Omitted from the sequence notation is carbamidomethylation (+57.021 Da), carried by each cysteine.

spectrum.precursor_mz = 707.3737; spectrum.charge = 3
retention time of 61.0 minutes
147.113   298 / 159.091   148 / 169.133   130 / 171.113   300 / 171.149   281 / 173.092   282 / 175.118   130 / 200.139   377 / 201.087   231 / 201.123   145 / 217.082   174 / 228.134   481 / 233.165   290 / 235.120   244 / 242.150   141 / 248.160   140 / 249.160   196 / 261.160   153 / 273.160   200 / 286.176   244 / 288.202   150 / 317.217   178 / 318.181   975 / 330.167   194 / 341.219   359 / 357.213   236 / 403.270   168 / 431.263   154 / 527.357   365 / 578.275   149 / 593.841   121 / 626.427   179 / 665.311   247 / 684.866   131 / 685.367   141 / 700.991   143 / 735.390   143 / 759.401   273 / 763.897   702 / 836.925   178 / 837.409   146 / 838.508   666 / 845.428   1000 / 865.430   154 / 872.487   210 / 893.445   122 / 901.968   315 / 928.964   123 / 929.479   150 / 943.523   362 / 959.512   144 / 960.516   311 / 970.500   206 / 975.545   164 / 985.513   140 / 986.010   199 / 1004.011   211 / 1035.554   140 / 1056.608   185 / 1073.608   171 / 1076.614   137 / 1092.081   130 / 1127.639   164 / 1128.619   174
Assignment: IGFLYGTYETHPDVPLGIK
Probability: 0.99
Mods: none
Monoisotopic mass: 2119.0990 Da
Mass error: +0.1 ppm
Share of listed intensity explained: 47%
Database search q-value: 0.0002
Species: Psylliodes chrysocephalus
Neutral mass: 2119.099 Da
Order not fixed by the main ion series: Y8-E9, P12-D13, P15-L16, G17-I18
Annotation: 147.11 (y_1), 171.11 (b_2), 233.17 (internal-FL-CO), 235.12 (internal-HP), 261.16 (internal-FL), 317.22 (y_3), 318.18 (b_3), 403.27 (a_4), 431.26 (b_4), 527.36 (y_5), 626.43 (y_6), 684.87 (y_12++), 685.37 (y_12++ M+1), 735.39 (y_13++), 763.90 (y_14++), 836.93 (y_15-NH3++), 838.51 (y_8), 845.43 (y_15++), 893.45 (b_16-H2O++), 901.97 (y_16++), 975.55 (y_9), 1004.01 (y_18++), 1076.61 (y_10)

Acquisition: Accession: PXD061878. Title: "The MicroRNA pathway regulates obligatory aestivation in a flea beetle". Species: Psylliodes chrysocephalus. Sample conditions: material: whole body, adult females (pool of 4). The proteins had been digested by trypsin. The instrument in this experiment was Q Exactive; ions were fragmented by HCD.